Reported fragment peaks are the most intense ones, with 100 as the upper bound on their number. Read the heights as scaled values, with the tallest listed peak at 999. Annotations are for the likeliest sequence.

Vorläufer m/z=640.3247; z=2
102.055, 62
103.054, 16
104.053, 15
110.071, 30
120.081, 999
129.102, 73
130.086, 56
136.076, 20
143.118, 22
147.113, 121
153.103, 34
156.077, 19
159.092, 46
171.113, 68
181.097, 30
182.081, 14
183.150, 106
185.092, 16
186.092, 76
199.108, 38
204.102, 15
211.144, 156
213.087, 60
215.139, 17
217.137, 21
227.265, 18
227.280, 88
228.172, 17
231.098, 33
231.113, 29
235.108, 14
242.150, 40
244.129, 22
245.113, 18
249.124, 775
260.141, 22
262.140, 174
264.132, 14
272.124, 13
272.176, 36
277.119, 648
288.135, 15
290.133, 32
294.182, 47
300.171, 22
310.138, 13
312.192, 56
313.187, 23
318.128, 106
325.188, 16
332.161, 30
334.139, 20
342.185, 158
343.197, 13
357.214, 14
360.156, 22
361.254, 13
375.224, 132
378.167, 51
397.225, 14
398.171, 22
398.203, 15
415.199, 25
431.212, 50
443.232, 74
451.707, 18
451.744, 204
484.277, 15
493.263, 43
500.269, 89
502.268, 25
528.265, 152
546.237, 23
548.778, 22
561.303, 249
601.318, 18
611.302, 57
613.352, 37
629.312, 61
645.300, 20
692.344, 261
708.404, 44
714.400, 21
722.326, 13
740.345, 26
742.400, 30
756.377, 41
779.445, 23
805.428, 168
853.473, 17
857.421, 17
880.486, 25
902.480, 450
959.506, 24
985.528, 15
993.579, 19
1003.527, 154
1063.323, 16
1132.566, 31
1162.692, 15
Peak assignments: y1 +K 147.11; y2 +D 262.14; y3 +I 375.22; y4 +W 561.30; y5 +M 692.34; y6 +L 805.43; y7 +P 902.48; y7(2+) 451.74; y8 +T 1003.53; y8(2+) 502.27; y9 +E 1132.57; b2 +FE 277.12; b3 +T 378.17; y1-H2O 129.10; y1-NH3 130.09; y2-H2O 244.13; y2-NH3 245.11; y3-H2O 357.21; y7-NH3(2+) 443.23; y8-H2O(2+) 493.26; b3-H2O 360.16; a2 249.12; TP-CO internal 171.11; TP-H2O internal 181.10; PL-CO internal 183.15; TP internal 199.11; PL internal 211.14; ET-H2O internal 213.09; ET internal 231.10; WI-CO internal 272.18; MW-CO internal 290.13; TPL-H2O internal 294.18; WI internal 300.17; TPL internal 312.19; MW internal 318.13; PLM internal 342.19; WID internal 415.20; LMW internal 431.21; PLMW internal 528.27; MWID internal 546.24; PLMWID internal 756.38; imm(E) 102.06; imm(M) 104.05; imm(F) 120.08; imm(W) 159.09
Plausible peptides: {"FETPLMWIDK": "70%", "FETPLMWLDK": "25%"}
Mass alone cannot separate the I and L versions.
Neutral mass: 1278.635 Da
Probably co-isolated: TWQTQPALLTASVALYR (3+, m/z 640.35): b2 288.14; b5 645.30; y6 708.40; y7 779.45; y8 880.49; y9 993.58

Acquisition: Digest: trypsin. Note that fragmentation was by HCD.